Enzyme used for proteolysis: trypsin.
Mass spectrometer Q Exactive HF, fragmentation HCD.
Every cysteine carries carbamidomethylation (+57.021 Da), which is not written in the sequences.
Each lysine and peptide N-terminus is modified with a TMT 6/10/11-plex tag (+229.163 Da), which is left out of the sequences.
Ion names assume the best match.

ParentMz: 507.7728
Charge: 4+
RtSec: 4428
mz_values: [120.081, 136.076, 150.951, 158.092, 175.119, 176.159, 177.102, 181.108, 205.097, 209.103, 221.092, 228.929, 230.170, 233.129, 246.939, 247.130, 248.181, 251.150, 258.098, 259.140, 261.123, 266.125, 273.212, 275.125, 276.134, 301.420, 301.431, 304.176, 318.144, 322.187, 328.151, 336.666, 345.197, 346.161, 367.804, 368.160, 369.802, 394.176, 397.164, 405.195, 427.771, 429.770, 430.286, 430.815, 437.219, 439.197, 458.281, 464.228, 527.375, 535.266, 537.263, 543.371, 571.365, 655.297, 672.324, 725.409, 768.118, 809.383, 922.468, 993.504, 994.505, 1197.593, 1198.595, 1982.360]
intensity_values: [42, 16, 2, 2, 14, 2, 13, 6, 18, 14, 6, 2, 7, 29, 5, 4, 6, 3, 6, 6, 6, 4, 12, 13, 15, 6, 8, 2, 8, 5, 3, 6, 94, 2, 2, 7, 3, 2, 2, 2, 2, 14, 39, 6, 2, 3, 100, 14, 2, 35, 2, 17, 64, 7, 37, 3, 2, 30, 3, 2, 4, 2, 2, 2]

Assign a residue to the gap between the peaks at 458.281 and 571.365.
Gap of 113.084 observed, consistent with residue mass 113.084 for leucine or isoleucine (L/I).

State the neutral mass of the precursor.
2027.062 Da, which is the difference m/z − 1.00728 multiplied by 4.

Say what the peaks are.
y1 +R (175.12) | y4 +GMT (464.23) | y5 +A (535.27) | y6 +H (672.32) | y6^2 (336.67) | y7 +H (809.38) | y7^2 (405.20) | y8 +I (922.47) | y9 +A (993.50) | y11 +GF (1197.59) | b1 +D (345.20) | b2 +L (458.28) | b3 +L (571.37) | y1-17 (158.09) | y2-17 (259.14) | y6-17 (655.30) | y6-17^2 (328.15) | a2 (430.29) | a3 (543.37) | int GF-28 (177.10) | int HA-28 (181.11) | int GF (205.10) | int HA (209.10) | int YG (221.09) | int PY-28 (233.13) | int HH-28 (247.13) | int IH (251.15) | int PY (261.12) | int HAG (266.13) | int HH (275.13) | int GFA (276.13) | int PYG (318.14) | int AIH (322.19) | int HHA (346.16) | int YGF (368.16) | int HAGM (397.16) | int YGFA (439.20) | immonium F (120.08) | immonium Y (136.08) | whole tag (230.17) | y11 M+1 (1198.60)

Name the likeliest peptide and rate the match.
DLLPYGFAIHHAGMTR, probability 99%

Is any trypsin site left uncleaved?
Missed sites: 0.

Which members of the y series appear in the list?
y1, y4, y5, y6, y7, y8, y9 and y11.

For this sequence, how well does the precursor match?
Calc. m/z 507.7726, error +0.3 ppm.